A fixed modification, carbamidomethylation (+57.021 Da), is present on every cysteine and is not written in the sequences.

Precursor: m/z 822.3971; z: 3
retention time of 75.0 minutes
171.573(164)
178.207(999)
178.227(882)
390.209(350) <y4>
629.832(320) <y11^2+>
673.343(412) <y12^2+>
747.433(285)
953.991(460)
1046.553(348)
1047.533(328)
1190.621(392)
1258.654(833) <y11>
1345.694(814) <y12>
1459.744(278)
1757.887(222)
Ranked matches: {"GDNSSVSSLCISPDGK[+114.0429]MLLSAGR": "uncertain, 60%", "something unlisted": "uncertain, 40%"}
Observed mass: 2464.169 Da

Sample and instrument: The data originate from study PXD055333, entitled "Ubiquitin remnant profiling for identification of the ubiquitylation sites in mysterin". The sample was obtained from Homo sapiens. Experimental condition: strain: HEK293T; material: cells; genotype: mysterin ATPase mutant (K2426A/K2775A) overexpression; extract: K-ε-GG ubiquitin remnant peptide enrichment. Proteolysis was carried out with trypsin. Fragment spectra were generated by HCD and measured on Orbitrap Fusion Lumos.